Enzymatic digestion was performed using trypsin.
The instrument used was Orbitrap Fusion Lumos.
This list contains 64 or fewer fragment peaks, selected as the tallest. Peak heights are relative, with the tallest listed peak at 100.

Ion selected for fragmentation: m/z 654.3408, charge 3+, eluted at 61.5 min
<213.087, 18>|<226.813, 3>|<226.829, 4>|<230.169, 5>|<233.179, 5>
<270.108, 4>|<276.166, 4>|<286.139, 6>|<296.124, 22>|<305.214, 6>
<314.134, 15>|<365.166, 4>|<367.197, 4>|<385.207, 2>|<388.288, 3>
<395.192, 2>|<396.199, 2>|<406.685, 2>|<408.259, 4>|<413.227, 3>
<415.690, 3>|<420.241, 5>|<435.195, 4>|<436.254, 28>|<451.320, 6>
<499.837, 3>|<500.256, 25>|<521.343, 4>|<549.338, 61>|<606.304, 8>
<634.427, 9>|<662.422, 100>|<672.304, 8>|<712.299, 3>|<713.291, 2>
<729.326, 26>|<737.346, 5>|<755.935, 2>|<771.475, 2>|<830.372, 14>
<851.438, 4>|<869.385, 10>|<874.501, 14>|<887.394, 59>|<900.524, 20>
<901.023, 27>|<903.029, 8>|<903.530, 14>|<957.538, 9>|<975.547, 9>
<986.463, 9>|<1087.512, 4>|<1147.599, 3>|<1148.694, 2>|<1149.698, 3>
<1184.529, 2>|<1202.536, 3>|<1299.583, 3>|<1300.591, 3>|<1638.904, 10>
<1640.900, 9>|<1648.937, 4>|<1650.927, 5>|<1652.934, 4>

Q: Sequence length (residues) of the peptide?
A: The peptide has 16 residues.

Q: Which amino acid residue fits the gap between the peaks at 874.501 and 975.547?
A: The gap comes to 101.046. The residue that fits is threonine (T), residue mass 101.048.

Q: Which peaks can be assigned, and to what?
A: 276.166 (y2 +TR), 413.227 (y3 +H), 500.256 (y4 +S), 672.304 (y6 +GD), 729.326 (y7 +G), 365.166 (y7 2+), 830.372 (y8 +T), 415.690 (y8 2+), 887.394 (y9 +G), 986.463 (y10 +V), 1087.512 (y11 +T), 1202.536 (y12 +D), 1299.583 (y13 +P), 436.254 (b1 +[TMTpro]-M), 549.338 (b2 +L), 662.422 (b3 +L), 874.501 (b5 +PD), 975.547 (b6 +T), 396.199 (y3-NH3), 712.299 (y7-NH3), 406.685 (y8-H2O 2+), 869.385 (y9-H2O), 435.195 (y9-H2O 2+), 1184.529 (y12-H2O), 957.538 (b6-H2O), 408.259 (a1), 521.343 (a2), 634.427 (a3), 213.087 (int PD), 296.124 (int PDT-H2O), 314.134 (int PDT), 305.214 (cleaved tag), 1300.591 (y13 isotope)

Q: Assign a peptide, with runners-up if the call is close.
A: {"[TMTpro]-MLLPDTVGTGGDSHTR": 0.99}

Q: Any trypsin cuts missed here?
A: Missed cleavages: none.

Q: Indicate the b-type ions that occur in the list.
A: b1, b2, b3, b5 and b6.

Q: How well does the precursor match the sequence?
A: The theoretical value, m/z 654.3409, yields a relative error of -0.2 ppm.

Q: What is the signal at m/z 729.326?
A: At m/z 729.326 the ion is y7, which denotes the last 7 residues (GGDSHTR), charge 1+.